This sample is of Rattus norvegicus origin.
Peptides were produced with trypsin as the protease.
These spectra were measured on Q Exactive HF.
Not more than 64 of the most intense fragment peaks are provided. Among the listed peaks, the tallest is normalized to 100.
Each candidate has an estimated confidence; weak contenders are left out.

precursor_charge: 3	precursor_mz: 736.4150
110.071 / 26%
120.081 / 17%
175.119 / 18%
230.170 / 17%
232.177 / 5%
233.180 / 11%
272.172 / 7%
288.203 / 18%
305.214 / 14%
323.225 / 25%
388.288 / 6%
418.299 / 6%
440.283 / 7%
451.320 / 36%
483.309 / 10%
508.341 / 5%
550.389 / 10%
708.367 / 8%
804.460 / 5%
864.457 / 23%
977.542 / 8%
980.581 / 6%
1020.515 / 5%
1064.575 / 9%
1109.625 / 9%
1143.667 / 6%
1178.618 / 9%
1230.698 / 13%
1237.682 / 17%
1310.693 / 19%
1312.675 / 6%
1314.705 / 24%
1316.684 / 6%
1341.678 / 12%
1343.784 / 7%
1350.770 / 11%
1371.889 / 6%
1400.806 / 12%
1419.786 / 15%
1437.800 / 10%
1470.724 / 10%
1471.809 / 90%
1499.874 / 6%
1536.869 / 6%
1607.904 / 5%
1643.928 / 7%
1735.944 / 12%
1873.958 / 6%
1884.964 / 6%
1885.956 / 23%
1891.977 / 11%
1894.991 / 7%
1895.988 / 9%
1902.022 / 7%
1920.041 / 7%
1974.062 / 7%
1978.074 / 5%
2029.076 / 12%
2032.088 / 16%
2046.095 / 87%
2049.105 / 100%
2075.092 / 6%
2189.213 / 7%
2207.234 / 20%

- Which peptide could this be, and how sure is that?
  [TMTpro]-K[TMTpro]EYNSIGVSGFEIR
P(correct): 99%
Alternatives: none found

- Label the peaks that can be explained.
  120.081,imm F
175.119,y1
288.203,y2
305.214,intact tag
708.367,y6
864.457,y8
977.542,y9
1064.575,y10
1143.667,b4
1178.618,y11
1230.698,b5
1341.678,y12
1343.784,b6
1400.806,b7
1470.724,y13
1499.874,b8
1643.928,b10
1902.022,b12-H2O
1920.041,b12
2207.234,parent

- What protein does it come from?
  SLIT and NTRK-like family, member 4 (Slitrk4, A0A8I6AET5), residues 767 to 780.

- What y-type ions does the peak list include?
  y1, y2, y6, y8, y9, y10, y11, y12 and y13.

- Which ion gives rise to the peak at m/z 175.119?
  The peak at m/z 175.119 comes from y1, that is, the last residue (R), charge 1+.

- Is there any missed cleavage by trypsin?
  1, namely after K1.